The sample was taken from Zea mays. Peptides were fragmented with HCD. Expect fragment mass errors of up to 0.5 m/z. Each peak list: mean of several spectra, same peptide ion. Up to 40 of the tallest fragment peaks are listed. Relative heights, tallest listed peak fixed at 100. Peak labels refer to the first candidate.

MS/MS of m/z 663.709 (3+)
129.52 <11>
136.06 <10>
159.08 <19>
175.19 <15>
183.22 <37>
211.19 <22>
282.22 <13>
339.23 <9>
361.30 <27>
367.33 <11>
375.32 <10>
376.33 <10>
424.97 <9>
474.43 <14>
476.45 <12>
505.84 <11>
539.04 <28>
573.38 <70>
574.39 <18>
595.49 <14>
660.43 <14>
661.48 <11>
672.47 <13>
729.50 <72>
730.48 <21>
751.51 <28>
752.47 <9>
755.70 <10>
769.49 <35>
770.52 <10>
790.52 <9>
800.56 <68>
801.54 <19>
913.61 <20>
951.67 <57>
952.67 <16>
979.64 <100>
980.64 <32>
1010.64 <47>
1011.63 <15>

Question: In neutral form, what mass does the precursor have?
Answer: Result 1988.105 Da; calc: (m/z − 1.00728) × 3.

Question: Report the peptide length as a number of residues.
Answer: Number of residues: 19.

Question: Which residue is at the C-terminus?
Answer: Arginine, symbol R.

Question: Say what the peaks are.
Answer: 175.19 = y1, 361.30 = y3, 476.45 = y4, 573.38 = y5, 672.47 = y6, 729.50 = y7, 800.56 = y8, 913.61 = y9, 1010.64 = y10, 505.84 = y10^2, 769.49 = b7, 979.64 = b9, 539.04 = b10^2, 751.51 = b7-18, 595.49 = b5 or b11^2, 574.39 = y5+i, 730.48 = y7+i, 770.52 = b7+i, 801.54 = y8+i, 980.64 = b9+i, 1011.63 = y10+i

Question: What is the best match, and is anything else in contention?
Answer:
  RPVLESSPLPLAGVPDVSR: 99%

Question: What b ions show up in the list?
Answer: b7, b9 and b10.

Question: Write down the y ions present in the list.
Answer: y1, y3, y4, y5, y6, y7, y8, y9 and y10.